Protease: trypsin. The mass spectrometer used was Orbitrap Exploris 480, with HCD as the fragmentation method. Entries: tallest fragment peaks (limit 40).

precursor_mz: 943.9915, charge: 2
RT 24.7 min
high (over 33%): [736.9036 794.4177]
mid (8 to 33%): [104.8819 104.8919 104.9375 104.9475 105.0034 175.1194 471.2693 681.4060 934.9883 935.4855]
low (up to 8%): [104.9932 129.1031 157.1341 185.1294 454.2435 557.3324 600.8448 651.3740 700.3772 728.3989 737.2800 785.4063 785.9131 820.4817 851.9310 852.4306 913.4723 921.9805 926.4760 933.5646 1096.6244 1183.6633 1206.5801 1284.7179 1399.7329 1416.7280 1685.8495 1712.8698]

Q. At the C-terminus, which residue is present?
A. Arginine, written R.

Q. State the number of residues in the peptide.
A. A total of 18 residues.

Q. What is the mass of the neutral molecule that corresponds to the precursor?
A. With 1.00728 as the proton mass, (m/z − 1.00728) × 2 = 1885.968 Da.

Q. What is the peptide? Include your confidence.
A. ALDDGNTSYLRPLPGAAR, very high

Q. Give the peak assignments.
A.
  157.1341 a2
  175.1194 y1
  185.1294 b2
  454.2435 y5-NH3
  471.2693 y5
  557.3324 y10++
  600.8448 y11++
  651.3740 y12++
  681.4060 y7
  728.3989 y14-NH3++
  736.9036 y14++
  785.4063 y15-H2O++
  785.9131 y15-NH3++
  794.4177 y15++
  820.4817 y8-NH3
  851.9310 y16++
  852.4306 y16++ isotope
  933.5646 y9-NH3
  934.9883 precursor-H2O++
  935.4855 precursor-NH3++
  1096.6244 y10-NH3
  1183.6633 y11-NH3
  1206.5801 b11
  1284.7179 y12-NH3
  1416.7280 b13
  1712.8698 b17